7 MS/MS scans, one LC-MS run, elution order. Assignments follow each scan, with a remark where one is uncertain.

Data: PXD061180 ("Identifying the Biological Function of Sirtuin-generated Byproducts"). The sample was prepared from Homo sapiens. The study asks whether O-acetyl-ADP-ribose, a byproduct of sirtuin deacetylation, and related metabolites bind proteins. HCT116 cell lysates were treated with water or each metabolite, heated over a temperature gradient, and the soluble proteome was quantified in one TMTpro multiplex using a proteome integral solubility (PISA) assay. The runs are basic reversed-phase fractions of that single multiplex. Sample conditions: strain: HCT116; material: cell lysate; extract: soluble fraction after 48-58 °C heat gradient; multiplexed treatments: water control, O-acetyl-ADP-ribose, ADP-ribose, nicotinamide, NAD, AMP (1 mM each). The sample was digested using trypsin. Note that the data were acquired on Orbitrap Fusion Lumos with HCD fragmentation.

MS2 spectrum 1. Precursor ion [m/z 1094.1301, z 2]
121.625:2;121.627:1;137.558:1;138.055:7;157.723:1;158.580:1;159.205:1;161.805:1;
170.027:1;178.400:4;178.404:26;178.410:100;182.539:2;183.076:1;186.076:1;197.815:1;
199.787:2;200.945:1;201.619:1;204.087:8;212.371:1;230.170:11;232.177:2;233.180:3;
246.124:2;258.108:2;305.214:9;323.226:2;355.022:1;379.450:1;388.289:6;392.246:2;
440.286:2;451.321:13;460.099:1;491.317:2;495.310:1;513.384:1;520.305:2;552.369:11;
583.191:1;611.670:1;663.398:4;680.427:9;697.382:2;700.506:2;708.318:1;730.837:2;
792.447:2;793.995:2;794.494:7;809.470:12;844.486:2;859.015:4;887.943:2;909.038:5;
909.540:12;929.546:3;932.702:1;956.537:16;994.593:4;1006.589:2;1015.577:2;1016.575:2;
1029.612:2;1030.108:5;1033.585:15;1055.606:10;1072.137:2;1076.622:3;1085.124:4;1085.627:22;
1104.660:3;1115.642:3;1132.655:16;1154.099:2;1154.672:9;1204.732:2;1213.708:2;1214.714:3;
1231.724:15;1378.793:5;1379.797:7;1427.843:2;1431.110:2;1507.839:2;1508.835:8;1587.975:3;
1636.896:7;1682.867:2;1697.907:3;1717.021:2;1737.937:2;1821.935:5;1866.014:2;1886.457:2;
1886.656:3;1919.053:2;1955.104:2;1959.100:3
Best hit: EAGITEK[+304.2071]VVFEQTK[+304.2071]
Chance of being right: 99%
Mods: a TMTpro tag on K7 and a TMTpro tag on K14
Intensity explained: 40%
Protein's organism: Homo sapiens
Observed mass: 2186.246 Da
Order taken from the database: A2-G3, T5-E6
Identified fragments: {"451.321": "y1 +K[+304.2071]", "552.369": "y2 +T", "680.427": "y3 +Q", "809.470": "y4 +E", "956.537": "y5 +F", "1055.606": "y6 +V", "1154.672": "y7 +V", "793.995": "y8(2+) +K[+304.2071]", "909.038": "y10(2+) +TE", "1029.612": "y13(2+) +AGI", "258.108": "b3 +EAG", "1033.585": "b7", "1132.655": "b8 +V", "1231.724": "b9 +V", "1378.793": "b10 +F", "1507.839": "b11 +E", "663.398": "y3-17", "792.447": "y4-17", "183.076": "b2-18", "1015.577": "b7-18", "1213.708": "b9-18", "1104.660": "a8", "1085.124": "precursor-18(2+)", "1085.627": "precursor-17(2+)", "305.214": "intact tag", "1016.575": "b7-18 iso1", "1030.108": "y13(2+) iso1", "1214.714": "b9-18 iso1", "1379.797": "b10 iso1"}

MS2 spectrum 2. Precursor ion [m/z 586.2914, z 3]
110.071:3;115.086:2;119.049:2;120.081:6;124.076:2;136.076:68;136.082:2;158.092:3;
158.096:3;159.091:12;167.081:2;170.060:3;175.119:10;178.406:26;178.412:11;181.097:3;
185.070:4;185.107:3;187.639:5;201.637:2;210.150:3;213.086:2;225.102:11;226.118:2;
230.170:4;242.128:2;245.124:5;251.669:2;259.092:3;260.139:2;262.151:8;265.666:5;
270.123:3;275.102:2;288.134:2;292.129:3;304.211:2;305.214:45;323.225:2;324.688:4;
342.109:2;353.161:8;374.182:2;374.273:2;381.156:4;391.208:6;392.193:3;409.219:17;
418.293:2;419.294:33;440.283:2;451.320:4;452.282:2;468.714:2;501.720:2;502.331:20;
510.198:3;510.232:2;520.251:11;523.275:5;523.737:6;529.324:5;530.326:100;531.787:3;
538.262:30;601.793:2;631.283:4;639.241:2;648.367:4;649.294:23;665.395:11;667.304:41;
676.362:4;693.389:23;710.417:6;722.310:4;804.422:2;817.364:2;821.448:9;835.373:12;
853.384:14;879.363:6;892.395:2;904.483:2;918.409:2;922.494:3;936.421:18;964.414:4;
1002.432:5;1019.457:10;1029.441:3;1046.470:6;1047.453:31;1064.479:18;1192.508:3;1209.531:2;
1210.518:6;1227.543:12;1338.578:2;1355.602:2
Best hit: [+304.2071]-PQYQTWE[-18.0106]EFSR
Chance of being right: 80%
Observed mass: 1755.852 Da
Identified fragments: {"175.119": "y1 +R", "262.151": "y2 +S", "409.219": "y3 +F", "538.262": "y4 +E", "649.294": "y5 +E[-18.0106]", "835.373": "y6 +W", "936.421": "y7 +T", "468.714": "y7(2+)", "1064.479": "y8 +Q", "1227.543": "y9 +Y", "1355.602": "y10 +Q", "530.326": "b2 +[+304.2071]-PQ", "693.389": "b3 +Y", "821.448": "b4 +Q", "922.494": "b5 +T", "158.092": "y1-17", "245.124": "y2-17", "391.208": "y3-18", "392.193": "y3-17", "520.251": "y4-18", "631.283": "y5-18", "817.364": "y6-18", "918.409": "y7-18", "1046.470": "y8-18", "1047.453": "y8-17", "523.737": "y8-18(2+)", "1209.531": "y9-18", "1210.518": "y9-17", "1338.578": "y10-17", "676.362": "b3-17", "804.422": "b4-17", "904.483": "b5-18", "374.273": "a1", "502.331": "a2", "665.395": "a3", "260.139": "int TW-28", "270.123": "int TW-18", "288.134": "int TW", "292.129": "int QY", "120.081": "immonium F", "136.076": "immonium Y", "159.091": "immonium W", "305.214": "intact tag"}

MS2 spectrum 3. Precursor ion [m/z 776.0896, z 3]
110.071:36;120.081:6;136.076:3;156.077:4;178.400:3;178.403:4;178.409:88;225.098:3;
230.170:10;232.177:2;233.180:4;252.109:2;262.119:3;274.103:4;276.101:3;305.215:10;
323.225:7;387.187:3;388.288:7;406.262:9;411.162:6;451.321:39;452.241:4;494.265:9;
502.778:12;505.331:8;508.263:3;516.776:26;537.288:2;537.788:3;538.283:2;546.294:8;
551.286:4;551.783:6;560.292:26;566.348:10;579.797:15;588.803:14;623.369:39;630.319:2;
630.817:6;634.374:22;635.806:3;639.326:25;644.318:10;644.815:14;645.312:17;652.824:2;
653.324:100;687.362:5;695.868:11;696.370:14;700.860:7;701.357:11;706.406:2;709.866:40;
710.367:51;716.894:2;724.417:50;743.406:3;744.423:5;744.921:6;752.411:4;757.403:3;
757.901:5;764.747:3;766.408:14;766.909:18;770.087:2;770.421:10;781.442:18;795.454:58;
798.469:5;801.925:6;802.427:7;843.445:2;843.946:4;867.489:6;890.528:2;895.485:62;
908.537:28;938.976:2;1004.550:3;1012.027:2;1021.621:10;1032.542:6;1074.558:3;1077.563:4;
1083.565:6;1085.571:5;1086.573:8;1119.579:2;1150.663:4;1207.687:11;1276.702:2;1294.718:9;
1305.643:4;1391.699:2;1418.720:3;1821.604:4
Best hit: [+304.2071]-TVEFNHSGELLATGDK[+304.2071]
Chance of being right: 99%
Mods: a TMTpro tag on the N-terminus and a TMTpro tag on K16
Intensity explained: 75%
Protein's organism: Homo sapiens
Observed mass: 2325.247 Da
Order taken from the database: none
Identified fragments: {"451.321": "y1 +K[+304.2071]", "566.348": "y2 +D", "623.369": "y3 +G", "724.417": "y4 +T", "795.454": "y5 +A", "908.537": "y6 +L", "1021.621": "y7 +L", "1150.663": "y8 +E", "1207.687": "y9 +G", "1294.718": "y10 +S", "406.262": "b1 +[+304.2071]-T", "505.331": "b2 +V", "634.374": "b3 +E", "781.442": "b4 +F", "895.485": "b5 +N", "1032.542": "b6 +H", "516.776": "b6(2+)", "1119.579": "b7 +S", "560.292": "b7(2+)", "588.803": "b8(2+) +G", "1305.643": "b9 +E", "653.324": "b9(2+)", "1418.720": "b10 +L", "709.866": "b10(2+)", "766.408": "b11(2+) +L", "801.925": "b12(2+) +A", "706.406": "y4-18", "890.528": "y6-18", "1276.702": "y10-18", "508.263": "b6-17(2+)", "551.286": "b7-18(2+)", "551.783": "b7-17(2+)", "579.797": "b8-18(2+)", "644.318": "b9-18(2+)", "644.815": "b9-17(2+)", "700.860": "b10-18(2+)", "701.357": "b10-17(2+)", "757.403": "b11-18(2+)", "757.901": "b11-17(2+)", "843.445": "b13-18(2+)", "867.489": "a5", "1004.550": "a6", "770.087": "precursor-18(3+)", "770.421": "precursor-17(3+)", "225.098": "int HS", "252.109": "int NH", "262.119": "int FN", "274.103": "int SGE", "387.187": "int SGEL", "411.162": "int HSGE", "110.071": "immonium H", "120.081": "immonium F", "305.215": "intact tag", "645.312": "b9-17(2+) iso1", "710.367": "b10(2+) iso1", "766.909": "b11(2+) iso1", "802.427": "b12(2+) iso1", "843.946": "b13-18(2+) iso1"}

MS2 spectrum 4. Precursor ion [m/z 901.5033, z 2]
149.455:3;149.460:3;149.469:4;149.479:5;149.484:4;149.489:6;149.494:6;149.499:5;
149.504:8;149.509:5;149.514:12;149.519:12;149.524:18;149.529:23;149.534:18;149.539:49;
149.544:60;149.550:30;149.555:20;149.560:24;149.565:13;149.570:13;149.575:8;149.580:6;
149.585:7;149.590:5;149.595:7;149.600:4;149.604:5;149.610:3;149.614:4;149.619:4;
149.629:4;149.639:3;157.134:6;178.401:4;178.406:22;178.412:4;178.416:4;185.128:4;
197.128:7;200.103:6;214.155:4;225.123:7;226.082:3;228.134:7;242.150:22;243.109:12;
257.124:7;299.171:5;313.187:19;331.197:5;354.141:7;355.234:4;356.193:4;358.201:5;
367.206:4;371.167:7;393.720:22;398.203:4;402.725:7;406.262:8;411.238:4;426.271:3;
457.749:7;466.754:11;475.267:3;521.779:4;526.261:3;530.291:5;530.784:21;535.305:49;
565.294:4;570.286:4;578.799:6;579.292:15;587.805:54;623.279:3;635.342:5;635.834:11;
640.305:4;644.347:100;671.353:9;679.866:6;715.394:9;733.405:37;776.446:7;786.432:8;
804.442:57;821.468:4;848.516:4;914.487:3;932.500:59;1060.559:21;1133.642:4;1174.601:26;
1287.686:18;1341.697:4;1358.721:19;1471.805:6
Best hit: [+304.2071]-TEPTAQQNLALQLA
Chance of being right: 99%
Mods: a TMTpro tag on the N-terminus
Intensity explained: 32%
Observed mass: 1800.992 Da
Order taken from the database: P3-T4, Q12-A14
Identified fragments: {"331.197": "y3 +QLA", "406.262": "b1 +[+304.2071]-T", "535.305": "b2 +E", "733.405": "b4 +PT", "804.442": "b5 +A", "932.500": "b6 +Q", "1060.559": "b7 +Q", "1174.601": "b8 +N", "1287.686": "b9 +L", "1358.721": "b10 +A", "1471.805": "b11 +L", "185.128": "y2-18", "313.187": "y3-18", "426.271": "y4-18", "715.394": "b4-18", "786.432": "b5-18", "914.487": "b6-18", "1341.697": "b10-17", "776.446": "a5", "299.171": "int NLA", "355.234": "int LQL", "356.193": "int QNL", "371.167": "int QQN", "398.203": "int PTAQ", "526.261": "int PTAQQ", "640.305": "int PTAQQN"}

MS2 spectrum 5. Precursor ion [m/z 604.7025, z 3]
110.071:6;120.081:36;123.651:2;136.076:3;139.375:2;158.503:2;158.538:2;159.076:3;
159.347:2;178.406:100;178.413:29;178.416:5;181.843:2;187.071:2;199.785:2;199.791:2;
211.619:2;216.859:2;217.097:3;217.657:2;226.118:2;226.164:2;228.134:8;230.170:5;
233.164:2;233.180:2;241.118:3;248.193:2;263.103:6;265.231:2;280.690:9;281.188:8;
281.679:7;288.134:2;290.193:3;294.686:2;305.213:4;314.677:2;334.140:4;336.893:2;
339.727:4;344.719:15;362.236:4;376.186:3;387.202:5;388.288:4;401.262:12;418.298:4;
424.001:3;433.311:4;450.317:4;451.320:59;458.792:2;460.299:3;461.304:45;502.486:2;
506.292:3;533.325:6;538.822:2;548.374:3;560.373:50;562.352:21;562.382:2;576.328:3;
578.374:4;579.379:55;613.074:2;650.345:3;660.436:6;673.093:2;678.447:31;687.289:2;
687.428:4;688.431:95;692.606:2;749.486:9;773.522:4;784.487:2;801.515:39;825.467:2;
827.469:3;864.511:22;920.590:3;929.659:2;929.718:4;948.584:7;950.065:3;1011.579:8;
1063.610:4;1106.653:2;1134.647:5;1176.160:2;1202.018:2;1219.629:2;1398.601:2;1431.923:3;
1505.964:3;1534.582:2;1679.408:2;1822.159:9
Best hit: [+304.2071]-GVVQLFN[+0.9840]AVQK[+304.2071]
Chance of being right: 99%
Mods: a TMTpro tag on the N-terminus, deamidation on N7 and a TMTpro tag on K11
Intensity explained: 62%
Protein's organism: Homo sapiens
Observed mass: 1811.086 Da
Order taken from the database: none
Identified fragments: {"451.320": "y1 +K[+304.2071]", "226.164": "y1(2+)", "579.379": "y2 +Q", "290.193": "y2(2+)", "678.447": "y3 +V", "339.727": "y3(2+)", "749.486": "y4 +A", "864.511": "y5 +N[+0.9840]", "1011.579": "y6 +F", "506.292": "y6(2+)", "362.236": "b1 +[+304.2071]-G", "461.304": "b2 +V", "560.373": "b3 +V", "688.431": "b4 +Q", "801.515": "b5 +L", "948.584": "b6 +F", "1063.610": "b7 +N[+0.9840]", "1134.647": "b8 +A", "562.352": "y2-17", "281.679": "y2-17(2+)", "660.436": "y3-18", "784.487": "b5-17", "433.311": "a2", "773.522": "a5", "920.590": "a6", "1106.653": "a8", "159.076": "int N[+0.9840]A-28", "187.071": "int N[+0.9840]A", "228.134": "int VQ", "263.103": "int FN[+0.9840]", "334.140": "int FN[+0.9840]A", "376.186": "int LFN[+0.9840]", "120.081": "immonium F", "305.213": "intact tag"}

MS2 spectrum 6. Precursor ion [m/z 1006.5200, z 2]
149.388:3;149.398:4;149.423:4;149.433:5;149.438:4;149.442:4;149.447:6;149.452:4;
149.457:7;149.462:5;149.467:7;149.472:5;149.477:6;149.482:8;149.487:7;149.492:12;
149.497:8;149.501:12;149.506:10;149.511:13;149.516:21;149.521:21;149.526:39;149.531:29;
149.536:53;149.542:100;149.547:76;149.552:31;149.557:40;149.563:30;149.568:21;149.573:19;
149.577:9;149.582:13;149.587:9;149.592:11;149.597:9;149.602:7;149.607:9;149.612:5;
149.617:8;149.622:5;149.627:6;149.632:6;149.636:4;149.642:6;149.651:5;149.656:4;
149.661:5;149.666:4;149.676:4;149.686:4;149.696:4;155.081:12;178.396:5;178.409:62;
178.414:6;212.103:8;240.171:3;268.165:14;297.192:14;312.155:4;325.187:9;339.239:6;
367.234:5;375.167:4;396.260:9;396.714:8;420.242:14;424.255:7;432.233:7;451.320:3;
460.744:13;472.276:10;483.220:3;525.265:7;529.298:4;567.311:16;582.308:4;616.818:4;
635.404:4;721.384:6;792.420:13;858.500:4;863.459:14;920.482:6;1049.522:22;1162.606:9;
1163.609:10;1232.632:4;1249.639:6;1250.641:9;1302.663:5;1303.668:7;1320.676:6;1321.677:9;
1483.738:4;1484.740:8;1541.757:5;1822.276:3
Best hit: [+304.2071]-DFPGAAGEISAYGPGLVS
Chance of being right: 90%
Mods: a TMTpro tag on the N-terminus
Intensity explained: 14%
Protein's organism: Homo sapiens
Observed mass: 2011.025 Da
Order taken from the database: P3-G4, P14-S18
Identified fragments: {"472.276": "y5", "529.298": "y6 +G", "420.242": "b1 +[+304.2071]-D", "567.311": "b2 +F", "721.384": "b4 +PG", "792.420": "b5 +A", "863.459": "b6 +A", "920.482": "b7 +G", "1049.522": "b8 +E", "1162.606": "b9 +I", "1249.639": "b10 +S", "1320.676": "b11 +A", "1483.738": "b12 +Y", "1302.663": "b11-18", "1163.609": "b9 iso1", "1303.668": "b11-18 iso1", "1321.677": "b11 iso1"}

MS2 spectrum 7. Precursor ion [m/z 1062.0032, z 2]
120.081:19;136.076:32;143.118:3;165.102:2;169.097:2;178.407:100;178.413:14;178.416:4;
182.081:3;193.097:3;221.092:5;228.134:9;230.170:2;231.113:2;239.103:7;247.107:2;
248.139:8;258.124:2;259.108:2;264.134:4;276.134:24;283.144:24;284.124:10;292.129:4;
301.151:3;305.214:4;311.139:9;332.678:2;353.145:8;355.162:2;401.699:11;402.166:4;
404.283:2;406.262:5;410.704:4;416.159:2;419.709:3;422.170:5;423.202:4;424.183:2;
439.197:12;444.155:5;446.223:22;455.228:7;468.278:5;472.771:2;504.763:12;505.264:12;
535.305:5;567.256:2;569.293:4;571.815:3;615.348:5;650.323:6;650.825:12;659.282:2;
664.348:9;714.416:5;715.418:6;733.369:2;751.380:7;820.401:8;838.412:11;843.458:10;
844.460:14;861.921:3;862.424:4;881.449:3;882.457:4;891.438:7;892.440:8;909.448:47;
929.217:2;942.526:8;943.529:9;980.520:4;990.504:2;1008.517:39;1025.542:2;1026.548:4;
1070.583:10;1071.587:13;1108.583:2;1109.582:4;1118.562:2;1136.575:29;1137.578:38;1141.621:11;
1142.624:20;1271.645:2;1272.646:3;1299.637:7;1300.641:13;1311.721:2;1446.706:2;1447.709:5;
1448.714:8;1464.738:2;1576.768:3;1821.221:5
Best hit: [+304.2071]-TEESSAVQYFQFYGY
Chance of being right: 99%
Mods: a TMTpro tag on the N-terminus
Intensity explained: 38%
Protein's organism: Homo sapiens
Observed mass: 2121.992 Da
Order taken from the database: Q11-F12
Identified fragments: {"182.081": "y1 +Y", "239.103": "y2 +G", "402.166": "y3 +Y", "406.262": "b1 +[+304.2071]-T", "535.305": "b2 +E", "664.348": "b3 +E", "751.380": "b4 +S", "838.412": "b5 +S", "909.448": "b6 +A", "1008.517": "b7 +V", "1136.575": "b8 +Q", "1299.637": "b9 +Y", "1446.706": "b10 +F", "221.092": "y2-18", "733.369": "b4-18", "820.401": "b5-18", "891.438": "b6-18", "990.504": "b7-18", "1118.562": "b8-18", "881.449": "a6", "980.520": "a7", "1108.583": "a8", "1271.645": "a9", "423.202": "int FQF", "439.197": "int QYF", "567.256": "int QYFQ", "120.081": "immonium F", "136.076": "immonium Y", "305.214": "intact tag", "892.440": "b6-18 iso1", "1137.578": "b8 iso1", "1272.646": "a9 iso1"}